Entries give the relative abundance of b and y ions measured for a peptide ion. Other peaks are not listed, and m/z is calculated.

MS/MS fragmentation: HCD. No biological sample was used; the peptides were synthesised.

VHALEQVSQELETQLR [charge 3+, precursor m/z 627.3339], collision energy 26
- 175.1190, 0.138 y1
- 237.1346, 0.128 b2
- 259.1583, 0.011 y4 2+
- 275.6528, 0.012 b5 2+
- 288.2030, 0.164 y2
- 308.1717, 0.094 b3
- 339.6821, 0.228 b6 2+
- 380.2216, 0.096 y6 2+
- 389.2163, 0.258 b7 2+
- 416.2616, 0.153 y3
- 421.2558, 0.082 b4
- 432.7323, 0.231 b8 2+
- 444.7429, 0.012 y7 2+
- 496.7616, 0.064 b9 2+
- 508.7722, 0.059 y8 2+
- 517.3093, 0.610 y4
- 550.2984, 0.246 b5
- 552.2882, 0.130 y9 2+
- 561.2829, 0.395 b10 2+
- 601.8224, 0.014 y10 2+
- 617.8250, 0.050 b11 2+
- 646.3519, 1.000 y5
- 678.3569, 0.903 b6
- 682.3463, 0.025 b12 2+
- 759.4359, 0.867 y6
- 777.4254, 0.642 b7
- 864.4574, 0.164 b8
- 888.4785, 0.659 y7
- 992.5160, 0.112 b9
- 1016.5371, 0.295 y8
- 1103.5691, 0.279 y9
- 1121.5586, 0.231 b10
- 1202.6376, 0.020 y10
- 1234.6426, 0.021 b11
- 1363.6852, 0.011 b12

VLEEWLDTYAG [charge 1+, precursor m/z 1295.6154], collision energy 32
- 213.1598, 0.835 b2
- 310.1397, 0.053 y3
- 342.2024, 0.668 b3
- 471.2449, 0.991 b4
- 639.2985, 0.146 y6
- 657.3243, 1.000 b5
- 770.4083, 0.483 b6
- 885.4352, 0.169 b7
- 986.4829, 0.129 b8
- 1149.5463, 0.051 b9

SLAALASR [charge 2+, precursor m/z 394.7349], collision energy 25
- 175.1190, 0.019 y1
- 201.1234, 0.392 b2
- 223.6397, 0.017 y4 2+
- 259.1583, 0.005 y5 2+
- 262.1510, 0.027 y2
- 272.1605, 0.146 b3
- 294.6768, 0.012 y6 2+
- 333.1881, 0.136 y3
- 343.1976, 0.045 b4
- 351.2189, 0.007 y7 2+
- 446.2722, 0.209 y4
- 456.2816, 0.007 b5
- 517.3093, 0.317 y5
- 588.3464, 1.000 y6
- 701.4304, 0.005 y7

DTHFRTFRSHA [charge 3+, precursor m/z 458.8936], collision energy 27
- 217.0819, 0.091 b2
- 227.1139, 0.014 y2
- 314.1459, 0.012 y3
- 329.1588, 0.052 b5 2+
- 354.1408, 0.061 b3
- 359.6852, 0.007 y6 2+
- 379.6826, 0.017 b6 2+
- 437.7357, 0.099 y7 2+
- 453.2169, 1.000 b7 2+
- 470.2470, 0.011 y4
- 501.2092, 0.009 b4
- 511.2700, 0.691 y8 2+
- 531.2674, 0.030 b8 2+
- 574.7834, 0.026 b9 2+
- 579.7994, 0.942 y9 2+
- 617.3154, 0.014 y5
- 630.3232, 0.049 y10 2+
- 643.3129, 0.169 b10 2+
- 718.3631, 0.036 y6

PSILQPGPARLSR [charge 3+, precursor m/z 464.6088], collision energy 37
- 175.1190, 0.230 y1
- 185.0921, 0.368 b2
- 262.1510, 0.043 y2
- 298.1761, 0.144 b3
- 350.2166, 0.029 y6 2+
- 375.2350, 0.056 y3
- 378.7274, 0.040 y7 2+
- 411.2602, 0.018 b4
- 427.2538, 1.000 y8 2+
- 491.2831, 0.215 y9 2+
- 509.2956, 0.019 b10 2+
- 539.3188, 0.031 b5
- 547.8251, 0.529 y10 2+
- 604.3671, 0.373 y11 2+
- 609.3537, 0.013 b12 2+
- 647.8831, 0.984 y12 2+
- 699.4260, 0.026 y6
- 756.4475, 0.065 y7
- 853.5002, 0.375 y8
- 981.5588, 0.035 y9
- 1017.5840, 0.024 b10
- 1094.6429, 0.014 y10

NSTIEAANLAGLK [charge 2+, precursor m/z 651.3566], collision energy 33
- 147.1128, 0.082 y1
- 202.0822, 0.392 b2
- 260.1969, 0.036 y2
- 303.1299, 0.140 b3
- 317.2183, 0.217 y3
- 388.2554, 0.218 y4
- 416.2140, 0.020 b4
- 501.3395, 0.110 y5
- 545.2566, 0.015 b5
- 594.3351, 0.031 y12 2+
- 615.3824, 0.183 y6
- 616.2937, 0.006 b6
- 686.4196, 0.319 y7
- 757.4567, 0.550 y8
- 801.3737, 0.005 b8
- 886.4993, 1.000 y9
- 914.4578, 0.007 b9
- 999.5833, 0.436 y10
- 1100.6310, 0.200 y11
- 1187.6631, 0.010 y12

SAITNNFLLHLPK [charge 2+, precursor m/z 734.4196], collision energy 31
- 147.1128, 0.136 y1
- 159.0764, 0.250 b2
- 244.1656, 1.000 y2
- 272.1605, 0.284 b3
- 357.2496, 0.334 y3
- 373.2082, 0.188 b4
- 491.2976, 0.022 y8 2+
- 494.3085, 0.351 y4
- 548.3191, 0.125 y9 2+
- 598.8430, 0.445 y10 2+
- 601.2940, 0.019 b6
- 607.3926, 0.229 y5
- 655.3850, 0.251 y11 2+
- 690.9036, 0.038 y12 2+
- 720.4767, 0.268 y6
- 748.3624, 0.079 b7
- 861.4465, 0.033 b8
- 867.5451, 0.265 y7
- 974.5306, 0.021 b9
- 981.5880, 0.285 y8
- 1095.6310, 0.367 y9
- 1111.5895, 0.223 b10
- 1196.6786, 0.715 y10
- 1224.6736, 0.169 b11
- 1309.7627, 0.056 y11

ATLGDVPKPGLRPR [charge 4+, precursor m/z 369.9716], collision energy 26
- 173.0921, 0.129 b2
- 175.1190, 0.053 y1
- 272.1717, 0.021 y2
- 307.5311, 0.065 y8 3+
- 340.5539, 0.071 y9 3+
- 348.2192, 0.188 y6 2+
- 378.8962, 0.026 y10 3+
- 397.9034, 0.310 y11 3+
- 412.2667, 0.091 y7 2+
- 435.5981, 0.369 y12 3+
- 460.7931, 1.000 y8 2+
- 510.3273, 0.447 y9 2+
- 567.8408, 0.134 y10 2+
- 596.3515, 0.834 y11 2+
- 652.8935, 0.028 y12 2+
- 695.4311, 0.124 y6
- 920.5789, 0.024 y8

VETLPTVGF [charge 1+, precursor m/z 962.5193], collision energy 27
- 166.0863, 0.015 y1
- 223.1077, 0.019 y2
- 229.1183, 0.048 b2
- 322.1761, 0.082 y3
- 330.1660, 0.169 b3
- 423.2238, 0.023 y4
- 443.2500, 0.068 b4
- 520.2766, 1.000 y5
- 540.3028, 0.011 b5
- 633.3607, 0.056 y6
- 641.3505, 0.037 b6
- 734.4083, 0.008 y7
- 740.4189, 0.044 b7
- 797.4404, 0.010 b8

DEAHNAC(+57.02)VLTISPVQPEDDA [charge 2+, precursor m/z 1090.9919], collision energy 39
- 205.0819, 0.133 y2
- 245.0768, 0.131 b2
- 449.1514, 0.055 y4
- 453.1729, 0.534 b4
- 546.2042, 1.000 y5
- 567.2158, 0.638 b5
- 638.2529, 0.684 b6
- 674.2628, 0.077 y6
- 798.2835, 0.555 b7
- 870.3840, 0.073 y8
- 897.3519, 0.453 b8
- 1010.4360, 0.261 b9
- 1111.4836, 0.081 b10

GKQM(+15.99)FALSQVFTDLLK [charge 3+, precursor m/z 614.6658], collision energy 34
- 147.1128, 0.117 y1
- 186.1237, 0.083 b2
- 187.1441, 0.015 y3 2+
- 231.1125, 0.020 b4 2+
- 260.1969, 0.145 y2
- 304.6467, 0.012 b5 2+
- 314.1823, 0.027 b3
- 340.1653, 0.094 b6 2+
- 368.7156, 0.041 y6 2+
- 373.2809, 0.149 y3
- 396.7073, 0.080 b7 2+
- 418.2498, 0.010 y7 2+
- 440.2233, 0.070 b8 2+
- 461.2177, 0.055 b4
- 488.3079, 0.127 y4
- 504.2526, 0.023 b9 2+
- 525.7951, 0.005 y9 2+
- 553.7868, 0.016 b10 2+
- 589.3555, 0.357 y5
- 608.2861, 0.087 b5
- 679.3232, 0.270 b6
- 736.4240, 1.000 y6
- 792.4073, 0.222 b7
- 835.4924, 0.488 y7
- 848.4424, 0.005 b15 2+
- 879.4393, 0.057 b8
- 963.5510, 0.081 y8
- 1007.4979, 0.109 b9
- 1050.5830, 0.112 y9
- 1106.5663, 0.022 b10
- 1163.6670, 0.019 y10